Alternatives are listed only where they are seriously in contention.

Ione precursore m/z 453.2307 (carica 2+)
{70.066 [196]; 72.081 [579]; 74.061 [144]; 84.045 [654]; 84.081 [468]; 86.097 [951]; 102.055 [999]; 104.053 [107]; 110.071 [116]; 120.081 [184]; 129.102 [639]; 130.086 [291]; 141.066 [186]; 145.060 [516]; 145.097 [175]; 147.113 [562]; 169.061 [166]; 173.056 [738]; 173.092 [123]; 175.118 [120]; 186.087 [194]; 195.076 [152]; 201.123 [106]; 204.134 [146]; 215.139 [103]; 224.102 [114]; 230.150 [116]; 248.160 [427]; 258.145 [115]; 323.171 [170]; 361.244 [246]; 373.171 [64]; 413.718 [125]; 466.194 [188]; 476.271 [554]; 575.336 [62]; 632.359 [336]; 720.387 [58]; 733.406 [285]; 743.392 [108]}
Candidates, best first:
1) [Carbamyl]-ETGVDLTK, probability 99%
Molecular formula: C37H64N10O16
Calculated monoisotopic mass: 904.4502 Da
Matched intensity: 76%
Bonds covered: 7 of 7
From protein: Stress-70 protein, mitochondrial (HSPA9, P38646)
Location: 293-300
Precursor neutral mass: 904.447 Da
Stretches of unproven order: none
Marked peaks: 72.081 [imm. V], 74.061 [imm. T], 84.045 [imm. E-H2O], 84.081 [imm. K-NH3], 86.097 [imm. L/I], 102.055 [imm. E], 129.102 [y1-H2O], 130.086 [y1-NH3], 145.060 [a1], 147.113 [y1], 173.056 [b1], 215.139 [LT internal], 230.150 [y2-H2O], 248.160 [y2], 258.145 [TGV internal], 361.244 [y3], 373.171 [TGVD internal], 476.271 [y4], 575.336 [y5], 632.359 [y6], 733.406 [y7]

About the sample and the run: Biological source: Homo sapiens. Recorded for this sample: material: cultured cells; fraction: HILIC fraction 12. Proteins were cut into peptides with trypsin. For these spectra the fragmentation method was HCD.